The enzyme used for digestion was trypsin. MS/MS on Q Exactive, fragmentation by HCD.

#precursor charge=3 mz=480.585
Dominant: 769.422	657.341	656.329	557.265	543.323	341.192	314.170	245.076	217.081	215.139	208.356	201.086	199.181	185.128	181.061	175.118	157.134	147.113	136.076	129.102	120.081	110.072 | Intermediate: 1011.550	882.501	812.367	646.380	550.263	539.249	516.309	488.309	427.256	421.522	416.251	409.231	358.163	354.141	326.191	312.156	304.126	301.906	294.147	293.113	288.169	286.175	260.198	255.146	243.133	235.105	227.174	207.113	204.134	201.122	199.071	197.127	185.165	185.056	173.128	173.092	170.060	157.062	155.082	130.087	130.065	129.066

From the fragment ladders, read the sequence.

The precursor ion (m/z 480.585, charge 3+) has a neutral mass of 1438.733 Da.

y ions: C-terminus first, starting mass water plus a proton (19.018):
y1 147.113: +128.095 = K
y2 204.134: +57.021 = G
y3 341.192: +137.058 = H
y5 557.265: +216.073 = a gap that could be D + T, or E + S
y6 656.329: +99.064 = V
y7 769.422: +113.093 = L/I
y8 882.501: +113.079 = L/I
y9 1011.550: +129.049 = E
From the end of the y ladder to the whole peptide (MH+): 428.19 = a gap (residues unknown)

b ions, from the N-terminus, starting at a proton (1.007):
b2 245.076: +244.069 = a gap that could be D + E, or M(+15.99) + P
b3 358.163: +113.087 = L/I

The complement of y 1011.550 lies 71.03 from b 358.163: A

From these steps alone: {244.069}LAELLV{216.073}HGK. L = Leu or Ile.

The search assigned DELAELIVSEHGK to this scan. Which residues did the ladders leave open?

DE accounts for the 244.069 gap (calc. 244.070).
SE accounts for the 216.073 gap (calc. 216.075).
The peptide's calculated mass is 1438.730 Da.

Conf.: 99%
Labelled peaks: {"y1": 147.113, "y2": 204.134, "y3": 341.192, "y5": 557.265, "y6": 656.329, "y7": 769.422, "y8": 882.501, "y9": 1011.550, "b2": 245.076, "b3": 358.163, "y1-H2O": 129.102, "y1-NH3": 130.087, "y5-H2O": 539.249, "a2": 217.081, "internal ELA": 314.170, "internal SEH": 354.141, "internal LAEL": 427.256, "imm(H)": 110.072}